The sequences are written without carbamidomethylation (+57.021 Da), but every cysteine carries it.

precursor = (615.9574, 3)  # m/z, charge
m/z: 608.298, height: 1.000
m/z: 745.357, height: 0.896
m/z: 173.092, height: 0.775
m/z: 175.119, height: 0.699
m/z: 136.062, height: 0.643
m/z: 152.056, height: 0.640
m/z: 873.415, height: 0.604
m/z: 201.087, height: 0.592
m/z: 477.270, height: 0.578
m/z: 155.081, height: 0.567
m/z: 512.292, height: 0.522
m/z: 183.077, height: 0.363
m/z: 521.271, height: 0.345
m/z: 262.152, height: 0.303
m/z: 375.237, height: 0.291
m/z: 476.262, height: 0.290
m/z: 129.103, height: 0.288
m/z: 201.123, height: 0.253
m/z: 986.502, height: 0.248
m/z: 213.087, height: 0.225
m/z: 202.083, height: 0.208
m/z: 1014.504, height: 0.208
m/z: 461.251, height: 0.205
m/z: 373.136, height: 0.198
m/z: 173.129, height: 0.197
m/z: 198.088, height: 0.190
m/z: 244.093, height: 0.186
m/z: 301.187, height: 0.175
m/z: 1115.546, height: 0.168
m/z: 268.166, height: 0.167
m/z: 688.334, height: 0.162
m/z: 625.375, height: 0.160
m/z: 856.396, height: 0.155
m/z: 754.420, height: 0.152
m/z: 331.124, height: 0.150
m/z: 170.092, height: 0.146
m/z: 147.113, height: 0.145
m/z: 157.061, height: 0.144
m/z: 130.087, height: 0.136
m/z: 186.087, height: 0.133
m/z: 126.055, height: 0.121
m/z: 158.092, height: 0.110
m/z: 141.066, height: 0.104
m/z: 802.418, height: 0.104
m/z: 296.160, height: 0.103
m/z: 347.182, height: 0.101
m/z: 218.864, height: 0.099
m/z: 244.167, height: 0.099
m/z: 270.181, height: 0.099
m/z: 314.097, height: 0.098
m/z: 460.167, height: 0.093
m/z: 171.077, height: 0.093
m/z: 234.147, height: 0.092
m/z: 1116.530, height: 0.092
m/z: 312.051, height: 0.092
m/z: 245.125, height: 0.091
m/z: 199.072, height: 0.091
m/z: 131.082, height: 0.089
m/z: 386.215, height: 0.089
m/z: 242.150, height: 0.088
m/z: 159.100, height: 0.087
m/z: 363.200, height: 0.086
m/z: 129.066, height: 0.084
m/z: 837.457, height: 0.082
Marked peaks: 175.119: y1, 262.152: y2, 363.200: y3, 521.271: y5, 608.298: y6, 745.357: y7, 873.415: y8, 986.502: y9, 1115.546: y10, 201.087: b2, 158.092: y1-NH3, 245.125: y2-NH3, 856.396: y8-NH3, 183.077: b2-H2O, 296.160: b3-H2O, 173.092: a2, 173.129: LS-CO internal, 201.123: LS internal, 202.083: SN internal, 242.150: LQ internal, 244.093: NE internal, 331.124: SNE internal, 373.136: NEE internal, 460.167: SNEE internal
Suggested sequence: EALSSNEELQHSGTTSR (prob. 99%)
Modifications: none; Formula: C73H120N24O32; Calculated monoisotopic mass: 1844.8500 Da; Explained intensity: 50%; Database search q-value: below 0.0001; Neutral mass: 1844.850 Da
Likely interfering peptide: GTGNM[Oxidation]ELHLSR, charge 2, m/z 615.80; its peaks: 375.237: y3, 512.292: y4, 625.375: y5, 754.420: y6

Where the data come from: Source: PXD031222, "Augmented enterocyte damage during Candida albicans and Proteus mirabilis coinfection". The study covers Candida albicans and Proteus mirabilis HI4320. Proteolytic enzyme: trypsin. Acquisition instrument: Q Exactive HF.